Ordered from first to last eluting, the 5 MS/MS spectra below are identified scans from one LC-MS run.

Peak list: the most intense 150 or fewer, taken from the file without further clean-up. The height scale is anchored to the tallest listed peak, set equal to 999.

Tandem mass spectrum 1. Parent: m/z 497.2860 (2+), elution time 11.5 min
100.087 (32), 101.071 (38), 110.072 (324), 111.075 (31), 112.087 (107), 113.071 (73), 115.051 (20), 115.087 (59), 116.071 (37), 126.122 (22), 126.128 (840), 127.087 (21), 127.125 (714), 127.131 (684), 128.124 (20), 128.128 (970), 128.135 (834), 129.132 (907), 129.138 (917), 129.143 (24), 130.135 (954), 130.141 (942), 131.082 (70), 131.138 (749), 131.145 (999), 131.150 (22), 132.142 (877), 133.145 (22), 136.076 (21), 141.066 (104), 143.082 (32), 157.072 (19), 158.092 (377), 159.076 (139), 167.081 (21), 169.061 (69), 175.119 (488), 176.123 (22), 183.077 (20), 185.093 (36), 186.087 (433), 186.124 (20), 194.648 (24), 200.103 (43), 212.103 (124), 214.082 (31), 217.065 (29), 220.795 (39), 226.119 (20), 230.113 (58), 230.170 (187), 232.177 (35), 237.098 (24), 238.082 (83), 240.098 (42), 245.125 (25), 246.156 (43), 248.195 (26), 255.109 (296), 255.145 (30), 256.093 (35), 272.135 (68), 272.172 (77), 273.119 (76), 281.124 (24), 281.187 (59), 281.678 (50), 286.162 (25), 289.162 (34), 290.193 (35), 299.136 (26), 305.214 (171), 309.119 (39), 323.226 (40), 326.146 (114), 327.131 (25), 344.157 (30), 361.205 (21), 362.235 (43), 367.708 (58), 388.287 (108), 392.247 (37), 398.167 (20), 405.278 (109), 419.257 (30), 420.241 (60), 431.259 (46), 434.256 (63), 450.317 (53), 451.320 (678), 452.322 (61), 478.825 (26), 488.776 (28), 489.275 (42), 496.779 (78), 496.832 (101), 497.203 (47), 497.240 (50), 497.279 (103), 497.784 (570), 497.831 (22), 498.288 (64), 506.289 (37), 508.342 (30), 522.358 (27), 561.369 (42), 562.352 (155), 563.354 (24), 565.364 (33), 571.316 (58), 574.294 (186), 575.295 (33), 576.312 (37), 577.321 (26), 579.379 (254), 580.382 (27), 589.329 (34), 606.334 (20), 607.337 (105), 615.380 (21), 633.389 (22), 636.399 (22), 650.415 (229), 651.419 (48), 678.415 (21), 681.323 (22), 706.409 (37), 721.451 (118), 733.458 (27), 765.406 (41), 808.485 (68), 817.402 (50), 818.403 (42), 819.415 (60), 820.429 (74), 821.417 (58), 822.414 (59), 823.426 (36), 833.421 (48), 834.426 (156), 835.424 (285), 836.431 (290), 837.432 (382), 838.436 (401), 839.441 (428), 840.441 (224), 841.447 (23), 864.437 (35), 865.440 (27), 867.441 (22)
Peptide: NASAAQK(+304.21) 0.98
Modified residues: a TMTpro tag on K7 | Elemental formula: C35[13C]7H73N11[15N]2O14 | Precursor neutral mass: 992.557 Da
Ions assigned: 131.145 tag reporter, 128.128 tag reporter, 130.135 tag reporter, 130.141 tag reporter, 129.138 tag reporter, 129.132 tag reporter, 132.142 tag reporter, 126.128 tag reporter, 128.135 tag reporter, 131.138 tag reporter, 127.125 tag reporter, 127.131 tag reporter, 451.320 y1, 186.087 b2, 158.092 a2, 255.109 b3-H2O, 579.379 y2, 650.415 y3, 305.214 tag ion, 562.352 y2-NH3, 212.103 internal ASA-H2O, 721.451 y4, 326.146 b4-H2O, 273.119 b3, 169.061 b2-NH3, 808.485 y5, 452.322 y1 isotope, 230.113 internal ASA, 651.419 y3 isotope, 431.259 y6-H2O++, 561.369 y2-H2O, 101.071 immonium Q, 256.093 b3-NH3, 344.157 b4, 488.776 parent-NH3++, 580.382 y2 isotope, 245.125 a3, 327.131 b4-NH3, 563.354 y2-NH3 isotope, 129.143 tag reporter, 126.122 tag reporter, 133.145 tag reporter, 633.389 y3-NH3, 131.150 tag reporter, 398.167 b5-NH3, 128.124 tag reporter

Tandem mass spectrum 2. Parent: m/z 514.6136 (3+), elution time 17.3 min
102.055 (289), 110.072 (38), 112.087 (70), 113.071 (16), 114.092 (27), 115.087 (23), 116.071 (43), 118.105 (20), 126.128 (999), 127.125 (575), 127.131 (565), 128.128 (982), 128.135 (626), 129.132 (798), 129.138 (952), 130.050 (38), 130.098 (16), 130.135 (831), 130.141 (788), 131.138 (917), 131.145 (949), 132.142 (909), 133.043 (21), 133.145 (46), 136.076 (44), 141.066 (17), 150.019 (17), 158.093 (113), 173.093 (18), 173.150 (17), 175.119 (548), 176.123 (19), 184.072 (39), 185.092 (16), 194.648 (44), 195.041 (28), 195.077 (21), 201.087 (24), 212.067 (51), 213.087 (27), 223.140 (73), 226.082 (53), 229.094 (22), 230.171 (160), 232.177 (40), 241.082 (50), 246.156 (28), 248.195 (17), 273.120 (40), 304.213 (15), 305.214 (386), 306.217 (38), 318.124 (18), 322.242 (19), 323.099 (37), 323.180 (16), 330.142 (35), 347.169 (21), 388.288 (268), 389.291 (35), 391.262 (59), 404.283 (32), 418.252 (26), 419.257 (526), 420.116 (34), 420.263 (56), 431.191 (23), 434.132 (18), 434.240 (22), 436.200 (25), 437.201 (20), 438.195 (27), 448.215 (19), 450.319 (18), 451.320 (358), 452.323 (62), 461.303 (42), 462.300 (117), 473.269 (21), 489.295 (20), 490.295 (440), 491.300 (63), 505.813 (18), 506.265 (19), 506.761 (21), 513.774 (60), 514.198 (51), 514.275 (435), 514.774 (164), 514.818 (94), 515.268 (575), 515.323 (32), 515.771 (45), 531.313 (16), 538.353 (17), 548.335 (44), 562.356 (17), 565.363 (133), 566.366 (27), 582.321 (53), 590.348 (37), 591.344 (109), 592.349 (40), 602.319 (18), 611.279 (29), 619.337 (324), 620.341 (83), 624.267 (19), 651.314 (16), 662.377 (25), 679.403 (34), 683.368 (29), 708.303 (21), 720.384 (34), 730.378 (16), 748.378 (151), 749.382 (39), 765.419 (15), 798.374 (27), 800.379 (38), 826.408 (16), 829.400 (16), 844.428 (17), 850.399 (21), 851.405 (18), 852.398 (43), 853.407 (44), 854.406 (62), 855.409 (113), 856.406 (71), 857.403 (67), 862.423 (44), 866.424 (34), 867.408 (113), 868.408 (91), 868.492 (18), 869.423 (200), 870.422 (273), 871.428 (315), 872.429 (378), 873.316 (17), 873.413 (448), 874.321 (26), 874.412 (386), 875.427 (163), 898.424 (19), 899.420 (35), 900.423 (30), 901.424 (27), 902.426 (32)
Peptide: (+304.21)-NAEENNNK(+304.21) with an M+1 precursor 0.99
Modified residues: a TMTpro tag on the N-terminus and a TMTpro tag on K8 | Elemental formula: C51[13C]14H107N15[15N]4O23 | Precursor neutral mass: 1540.819 Da (M+1 peak)
Ions assigned: 126.128 tag reporter, 128.128 tag reporter, 129.138 tag reporter, 131.145 tag reporter, 131.138 tag reporter, 132.142 tag reporter, 130.135 tag reporter, 129.132 tag reporter, 130.141 tag reporter, 128.135 tag reporter, 127.125 tag reporter, 127.131 tag reporter, 419.257 b1, 490.295 b2, 514.275 parent+++, 305.214 tag ion, 451.320 y1, 619.337 b3, 102.055 immonium E, 748.378 b4, 565.363 y2, 462.300 a2, 591.344 a3, 620.341 b3 isotope, 491.300 b2 isotope, 452.323 y1 isotope, 391.262 a1, 420.263 b1 isotope, 133.145 tag reporter, 548.335 y2-NH3, 862.423 b5, 592.349 a3 isotope, 749.382 b4 isotope, 306.217 tag ion isotope, 679.403 y3, 720.384 a4, 566.366 y2 isotope, 662.377 y3-NH3, 473.269 b2-NH3

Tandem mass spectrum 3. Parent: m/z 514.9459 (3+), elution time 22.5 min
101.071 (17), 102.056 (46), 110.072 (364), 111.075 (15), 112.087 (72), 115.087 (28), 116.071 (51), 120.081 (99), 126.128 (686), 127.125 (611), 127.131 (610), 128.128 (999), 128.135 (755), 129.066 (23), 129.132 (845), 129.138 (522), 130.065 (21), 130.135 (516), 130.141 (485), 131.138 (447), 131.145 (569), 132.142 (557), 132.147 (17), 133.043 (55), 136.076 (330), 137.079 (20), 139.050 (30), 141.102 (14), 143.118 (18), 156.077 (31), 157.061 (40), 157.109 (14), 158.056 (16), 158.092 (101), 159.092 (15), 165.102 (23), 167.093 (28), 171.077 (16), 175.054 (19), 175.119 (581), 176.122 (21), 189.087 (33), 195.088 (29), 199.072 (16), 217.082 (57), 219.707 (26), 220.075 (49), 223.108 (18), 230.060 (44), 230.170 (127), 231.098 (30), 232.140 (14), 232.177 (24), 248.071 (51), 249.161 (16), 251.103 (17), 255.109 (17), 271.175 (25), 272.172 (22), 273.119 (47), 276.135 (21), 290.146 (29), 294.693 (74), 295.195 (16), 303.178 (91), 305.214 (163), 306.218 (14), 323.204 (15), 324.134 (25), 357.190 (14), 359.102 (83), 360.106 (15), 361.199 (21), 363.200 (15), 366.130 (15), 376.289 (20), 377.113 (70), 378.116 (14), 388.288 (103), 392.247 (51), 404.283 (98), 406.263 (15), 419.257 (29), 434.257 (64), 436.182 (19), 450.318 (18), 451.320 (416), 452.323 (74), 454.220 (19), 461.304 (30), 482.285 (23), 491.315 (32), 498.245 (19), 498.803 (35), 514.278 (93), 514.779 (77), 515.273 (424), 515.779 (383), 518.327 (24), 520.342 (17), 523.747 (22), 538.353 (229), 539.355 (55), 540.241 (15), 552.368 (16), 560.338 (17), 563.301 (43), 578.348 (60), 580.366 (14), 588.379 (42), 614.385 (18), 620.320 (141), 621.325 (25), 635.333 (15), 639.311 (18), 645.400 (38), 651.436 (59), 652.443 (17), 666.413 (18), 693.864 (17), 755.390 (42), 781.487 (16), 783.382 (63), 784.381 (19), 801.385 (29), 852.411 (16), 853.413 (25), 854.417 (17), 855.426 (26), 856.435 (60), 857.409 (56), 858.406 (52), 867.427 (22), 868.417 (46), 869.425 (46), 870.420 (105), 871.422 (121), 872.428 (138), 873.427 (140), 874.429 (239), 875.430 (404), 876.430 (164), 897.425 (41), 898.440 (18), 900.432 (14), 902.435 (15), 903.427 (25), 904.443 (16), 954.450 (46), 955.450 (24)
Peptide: (+304.21)-EEGYNGHK(+304.21) with an M+1 precursor 0.99
Modified residues: a TMTpro tag on the N-terminus and a TMTpro tag on K8 | Elemental formula: C55[13C]14H106N14[15N]4O21 | Precursor neutral mass: 1541.816 Da (M+1 peak)
Ions assigned: 128.128 tag reporter, 129.132 tag reporter, 128.135 tag reporter, 126.128 tag reporter, 127.125 tag reporter, 127.131 tag reporter, 131.145 tag reporter, 132.142 tag reporter, 129.138 tag reporter, 130.135 tag reporter, 130.141 tag reporter, 131.138 tag reporter, 451.320 y1, 110.072 immonium H, 136.076 immonium Y, 305.214 tag ion, 620.320 b3, 294.693 y2++, 452.323 y1 isotope, 434.257 b1, 783.382 b4, 954.450 b6, 102.056 immonium E, 563.301 b2, 588.379 y2, 755.390 a4, 897.425 b5, 645.400 y3, 621.325 b3 isotope, 955.450 b6 isotope, 137.079 immonium Y isotope, 784.381 b4 isotope, 132.147 tag reporter, 295.195 y2++ isotope, 111.075 immonium H isotope, 323.204 y3++, 406.263 a1, 306.218 tag ion isotope

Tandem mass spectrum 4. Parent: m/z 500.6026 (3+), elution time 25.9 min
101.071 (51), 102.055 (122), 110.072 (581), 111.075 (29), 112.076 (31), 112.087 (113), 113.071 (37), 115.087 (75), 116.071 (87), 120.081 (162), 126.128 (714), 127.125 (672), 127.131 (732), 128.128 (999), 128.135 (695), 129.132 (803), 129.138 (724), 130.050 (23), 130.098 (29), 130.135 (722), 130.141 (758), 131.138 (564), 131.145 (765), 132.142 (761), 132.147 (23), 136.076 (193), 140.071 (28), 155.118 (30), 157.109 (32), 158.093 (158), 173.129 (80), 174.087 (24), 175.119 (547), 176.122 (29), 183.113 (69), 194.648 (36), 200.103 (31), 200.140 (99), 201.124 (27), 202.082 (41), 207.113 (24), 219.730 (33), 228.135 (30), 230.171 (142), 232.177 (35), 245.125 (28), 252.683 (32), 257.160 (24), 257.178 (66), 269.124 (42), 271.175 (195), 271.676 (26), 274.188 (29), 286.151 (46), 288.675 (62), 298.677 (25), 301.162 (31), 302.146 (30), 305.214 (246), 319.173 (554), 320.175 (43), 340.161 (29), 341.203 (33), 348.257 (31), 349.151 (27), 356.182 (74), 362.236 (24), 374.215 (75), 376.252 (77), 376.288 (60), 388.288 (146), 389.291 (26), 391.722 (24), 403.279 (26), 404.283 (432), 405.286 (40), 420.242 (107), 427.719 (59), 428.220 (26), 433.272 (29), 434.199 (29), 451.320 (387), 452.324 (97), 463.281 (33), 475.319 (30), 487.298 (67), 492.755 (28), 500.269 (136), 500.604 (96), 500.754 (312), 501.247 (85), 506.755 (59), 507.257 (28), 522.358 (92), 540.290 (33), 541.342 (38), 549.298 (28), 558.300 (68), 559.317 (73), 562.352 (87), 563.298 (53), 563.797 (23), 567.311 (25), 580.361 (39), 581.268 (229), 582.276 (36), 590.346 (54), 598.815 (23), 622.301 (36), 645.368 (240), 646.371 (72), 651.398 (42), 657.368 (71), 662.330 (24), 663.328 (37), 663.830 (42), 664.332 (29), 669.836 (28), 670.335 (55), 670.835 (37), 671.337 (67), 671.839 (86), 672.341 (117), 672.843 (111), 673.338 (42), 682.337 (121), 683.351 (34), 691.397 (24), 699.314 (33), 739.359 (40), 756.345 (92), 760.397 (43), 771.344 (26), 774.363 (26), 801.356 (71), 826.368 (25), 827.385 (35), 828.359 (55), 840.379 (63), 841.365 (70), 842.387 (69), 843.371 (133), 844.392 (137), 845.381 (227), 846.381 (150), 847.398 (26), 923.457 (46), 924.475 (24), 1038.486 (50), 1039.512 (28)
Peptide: (+304.21)-RDYDGTLAQR with an M+1 precursor 0.99
Modified residues: a TMTpro tag on the N-terminus | Elemental formula: C57[13C]7H104N18[15N]2O21 | Precursor neutral mass: 1498.786 Da (M+1 peak)
Ions assigned: 128.128 tag reporter, 129.132 tag reporter, 131.145 tag reporter, 132.142 tag reporter, 130.141 tag reporter, 127.131 tag reporter, 129.138 tag reporter, 130.135 tag reporter, 126.128 tag reporter, 128.135 tag reporter, 127.125 tag reporter, 131.138 tag reporter, 175.119 y1, 305.214 tag ion, 645.368 y6, 136.076 immonium Y, 158.093 y1-NH3, 500.269 parent+++, 112.087 immonium R-NH3, 500.604 parent+++ isotope, 374.215 y3, 559.317 b2-NH3, 646.371 y6 isotope, 487.298 y4, 288.675 b2++, 506.755 b6++, 427.719 b4++, 563.298 b7++, 101.071 immonium Q, 1038.486 y9, 923.457 y8, 286.151 y2-NH3, 760.397 y7, 157.109 y1-H2O, 176.122 y1 isotope, 507.257 b6++ isotope, 428.220 b4++ isotope, 563.797 b7++ isotope, 132.147 tag reporter, 598.815 b8++

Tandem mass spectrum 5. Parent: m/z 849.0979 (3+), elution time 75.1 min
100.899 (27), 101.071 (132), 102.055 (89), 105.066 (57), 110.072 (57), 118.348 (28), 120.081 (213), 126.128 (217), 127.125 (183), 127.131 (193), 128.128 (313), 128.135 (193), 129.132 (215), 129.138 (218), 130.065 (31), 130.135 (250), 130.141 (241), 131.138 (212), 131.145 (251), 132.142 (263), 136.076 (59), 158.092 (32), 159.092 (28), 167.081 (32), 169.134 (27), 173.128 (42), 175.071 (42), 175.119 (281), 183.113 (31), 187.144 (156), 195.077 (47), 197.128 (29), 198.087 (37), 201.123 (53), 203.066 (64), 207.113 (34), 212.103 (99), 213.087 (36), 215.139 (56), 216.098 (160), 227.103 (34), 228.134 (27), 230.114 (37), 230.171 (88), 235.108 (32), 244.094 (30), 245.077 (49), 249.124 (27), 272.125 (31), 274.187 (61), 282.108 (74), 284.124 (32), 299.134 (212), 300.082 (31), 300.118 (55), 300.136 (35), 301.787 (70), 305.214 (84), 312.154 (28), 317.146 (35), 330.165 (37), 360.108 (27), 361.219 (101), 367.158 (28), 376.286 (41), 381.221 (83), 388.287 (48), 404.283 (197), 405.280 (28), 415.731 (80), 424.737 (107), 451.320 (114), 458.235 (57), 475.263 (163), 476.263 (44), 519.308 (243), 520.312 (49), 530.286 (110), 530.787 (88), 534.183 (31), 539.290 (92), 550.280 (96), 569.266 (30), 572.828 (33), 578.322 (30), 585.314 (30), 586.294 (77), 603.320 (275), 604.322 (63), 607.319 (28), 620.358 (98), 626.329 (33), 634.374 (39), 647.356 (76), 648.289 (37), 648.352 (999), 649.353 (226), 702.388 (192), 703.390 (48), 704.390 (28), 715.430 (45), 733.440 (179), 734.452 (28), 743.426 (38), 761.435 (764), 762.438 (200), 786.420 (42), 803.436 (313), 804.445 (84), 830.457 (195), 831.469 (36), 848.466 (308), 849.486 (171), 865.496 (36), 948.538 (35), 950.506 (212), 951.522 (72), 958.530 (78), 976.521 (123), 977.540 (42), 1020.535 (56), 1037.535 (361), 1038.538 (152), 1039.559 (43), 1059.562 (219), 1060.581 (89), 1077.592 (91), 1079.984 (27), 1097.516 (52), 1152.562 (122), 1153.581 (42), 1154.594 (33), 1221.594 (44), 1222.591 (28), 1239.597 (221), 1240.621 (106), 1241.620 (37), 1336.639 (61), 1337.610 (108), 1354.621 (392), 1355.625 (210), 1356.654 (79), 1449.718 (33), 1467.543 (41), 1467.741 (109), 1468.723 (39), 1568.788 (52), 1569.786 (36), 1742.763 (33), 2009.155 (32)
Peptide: (+304.21)-VDEISQTIDSDSFTVQNSVR with an M+1 precursor 0.99
Modified residues: a TMTpro tag on the N-terminus | Elemental formula: C101[13C]7H175N27[15N]2O41 | Precursor neutral mass: 2544.272 Da (M+1 peak)
Ions assigned: 648.352 b3, 761.435 b4, 1354.621 y12, 1037.535 y9, 128.128 tag reporter, 803.436 y7, 175.119 y1, 603.320 y5, 132.142 tag reporter, 131.145 tag reporter, 130.135 tag reporter, 519.308 b2, 130.141 tag reporter, 649.353 b3 isotope, 1239.597 y11, 1059.562 b7-H2O, 129.138 tag reporter, 126.128 tag reporter, 129.132 tag reporter, 120.081 immonium F, 131.138 tag reporter, 299.134 internal SQT-H2O, 950.506 y8, 1355.625 y12 isotope, 762.438 b4 isotope, 404.283 b1, 830.457 b5-H2O, 127.131 tag reporter, 128.135 tag reporter, 702.388 y6, 127.125 tag reporter, 733.440 a4, 475.263 y4, 216.098 internal SQ, 187.144 internal TI-CO, 1038.538 y9 isotope, 101.071 immonium Q, 976.521 b6, 1152.562 y10, 361.219 y3, 212.103 internal QT-H2O, 620.358 a3, 102.055 immonium E, 804.445 y7 isotope, 305.214 tag ion, 586.294 y5-NH3, 203.066 internal DS, 604.322 y5 isotope, 274.187 y2, 458.235 y4-NH3, 215.139 internal TI, 201.123 internal IS, 245.077 internal DE, 520.312 b2 isotope, 703.390 y6 isotope, 476.263 y4 isotope, 1221.594 y11-H2O, 175.071 internal DS-CO, 173.128 internal IS-CO, 376.286 a1, 743.426 b4-H2O, 230.114 internal QT, 198.087 internal SQ-H2O, 330.165 internal EIS, 300.136 internal SQT-H2O isotope, 317.146 internal SQT, 207.113 internal SF-CO, 158.092 y1-NH3, 235.108 internal SF, 183.113 internal IS-H2O, 585.314 y5-H2O, 197.128 internal TI-H2O, 704.390 y6 2nd isotope, 1222.591 y11-H2O isotope, 312.154 internal EIS-H2O, 228.134 internal VQ, 249.124 internal FT

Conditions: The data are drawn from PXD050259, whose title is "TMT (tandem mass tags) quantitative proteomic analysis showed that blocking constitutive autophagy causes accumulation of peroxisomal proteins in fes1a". Source organism: Arabidopsis thaliana. Experimental condition: material: seedlings; medium: MS solid medium. Protein digestion was performed with trypsin. Setup: Q Exactive HF, HCD.